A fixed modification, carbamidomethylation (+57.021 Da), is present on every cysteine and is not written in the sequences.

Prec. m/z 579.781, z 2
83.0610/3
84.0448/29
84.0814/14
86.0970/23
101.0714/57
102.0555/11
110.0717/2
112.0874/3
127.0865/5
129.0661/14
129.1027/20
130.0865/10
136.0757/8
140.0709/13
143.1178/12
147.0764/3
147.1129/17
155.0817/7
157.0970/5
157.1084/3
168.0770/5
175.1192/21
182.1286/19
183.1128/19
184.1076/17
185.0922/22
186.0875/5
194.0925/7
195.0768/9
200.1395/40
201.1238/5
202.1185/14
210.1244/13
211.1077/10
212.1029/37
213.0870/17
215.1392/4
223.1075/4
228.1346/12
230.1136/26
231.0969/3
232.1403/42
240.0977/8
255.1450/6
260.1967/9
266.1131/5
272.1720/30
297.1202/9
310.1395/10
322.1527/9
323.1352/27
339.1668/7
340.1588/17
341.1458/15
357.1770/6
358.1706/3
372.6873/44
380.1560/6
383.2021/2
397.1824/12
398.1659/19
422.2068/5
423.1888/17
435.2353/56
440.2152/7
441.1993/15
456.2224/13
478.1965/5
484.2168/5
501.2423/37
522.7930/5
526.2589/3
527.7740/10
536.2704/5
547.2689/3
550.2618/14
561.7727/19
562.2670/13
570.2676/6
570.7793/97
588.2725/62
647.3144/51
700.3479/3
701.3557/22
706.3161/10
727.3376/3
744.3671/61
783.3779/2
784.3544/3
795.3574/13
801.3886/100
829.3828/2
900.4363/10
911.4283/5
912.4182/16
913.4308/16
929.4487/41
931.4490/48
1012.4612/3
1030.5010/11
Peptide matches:
  QTQGPPDYPR (high)
Chemical formula: C50H75N15O17; Monoisotopic mass: 1157.5465 Da; Bond coverage: 9 of 9; Protein match: Large ribosomal subunit protein mL49 (MRPL49, Q13405); Taxon: Homo sapiens; Neutral mass: 1157.547 Da
Fragment assignments: 175.12 (y1), 272.17 (y2), 435.24 (y3), 550.26 (y4), 647.31 (y5), 744.37 (y6), 372.69 (y6++), 801.39 (y7), 929.45 (y8), 1030.50 (y9), 230.11 (b2), 358.17 (b3), 157.11 (y1-H2O), 255.15 (y2-NH3), 727.34 (y6-NH3), 783.38 (y7-H2O), 911.43 (y8-H2O), 912.42 (y8-NH3), 456.22 (y8-H2O++), 212.10 (b2-H2O), 213.09 (b2-NH3), 340.16 (b3-H2O), 341.15 (b3-NH3), 397.18 (b4-H2O), 398.17 (b4-NH3), 706.32 (b7-H2O), 101.07 (a1), 202.12 (a2), 570.78 (prec-H2O++), 127.09 (internal-GP-CO), 155.08 (internal-GP), 186.09 (internal-QG), 310.14 (internal-PPD), 84.04 (imm. Q-NH3), 112.09 (imm. R-NH3), 136.08 (imm. Y)

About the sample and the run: Sample species: Homo sapiens. Sample conditions: run type: fraction series; strain: Hep3B; material: cells; health: hepatocellular carcinoma; method: Q Exactive, data-dependent LC-MS/MS; fraction: fraction 17. Fragmentation mode: HCD.